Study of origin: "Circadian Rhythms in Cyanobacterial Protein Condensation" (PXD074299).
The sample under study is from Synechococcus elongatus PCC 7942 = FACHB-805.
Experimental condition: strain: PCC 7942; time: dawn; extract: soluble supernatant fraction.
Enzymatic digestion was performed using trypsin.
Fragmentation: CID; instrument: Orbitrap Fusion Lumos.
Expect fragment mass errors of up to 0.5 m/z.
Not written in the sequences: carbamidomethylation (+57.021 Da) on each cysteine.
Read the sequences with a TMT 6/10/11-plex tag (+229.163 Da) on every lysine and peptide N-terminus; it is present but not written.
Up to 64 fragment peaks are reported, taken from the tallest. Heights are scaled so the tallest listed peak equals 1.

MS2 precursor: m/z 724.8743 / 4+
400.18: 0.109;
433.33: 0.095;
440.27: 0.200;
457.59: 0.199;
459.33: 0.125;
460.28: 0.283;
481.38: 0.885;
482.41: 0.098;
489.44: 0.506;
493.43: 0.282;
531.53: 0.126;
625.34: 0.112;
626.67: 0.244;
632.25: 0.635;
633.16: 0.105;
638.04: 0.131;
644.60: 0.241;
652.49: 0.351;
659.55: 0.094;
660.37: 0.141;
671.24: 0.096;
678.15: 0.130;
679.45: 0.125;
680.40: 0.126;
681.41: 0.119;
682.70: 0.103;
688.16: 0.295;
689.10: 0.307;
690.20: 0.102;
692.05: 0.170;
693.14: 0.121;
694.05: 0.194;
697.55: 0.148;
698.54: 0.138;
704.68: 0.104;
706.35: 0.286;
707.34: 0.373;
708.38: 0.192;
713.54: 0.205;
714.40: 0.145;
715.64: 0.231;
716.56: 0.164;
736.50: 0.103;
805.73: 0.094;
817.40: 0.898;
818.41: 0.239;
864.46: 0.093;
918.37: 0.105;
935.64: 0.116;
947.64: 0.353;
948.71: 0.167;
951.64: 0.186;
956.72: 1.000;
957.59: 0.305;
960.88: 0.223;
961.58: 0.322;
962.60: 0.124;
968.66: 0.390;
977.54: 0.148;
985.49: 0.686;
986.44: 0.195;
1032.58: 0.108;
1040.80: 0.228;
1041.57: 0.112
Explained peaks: [(440.27, "y4"), (481.38, "y9++"), (652.49, "y12++"), (736.50, "y14++"), (817.40, "b6"), (818.41, "b6 M+1"), (864.46, "y8"), (956.72, "y18++"), (961.58, "y9"), (962.60, "y9 M+1"), (968.66, "b17++"), (985.49, "b8"), (986.44, "b8 M+1"), (1040.80, "y20++")]
Candidate sequences:
#1 SVDGTQPAPQQSPAP[Oxidation]QTPPAQQPPAR, 0.25
#2 SVDGTQPAPQQSP[Oxidation]APQTPPAQQPPAR, 0.05
#3 SVDGTQPAPQQSPAPQTP[Oxidation]PAQQPPAR, 0.05
Same sequence; the site is what is uncertain.
Measured neutral mass: 2895.468 Da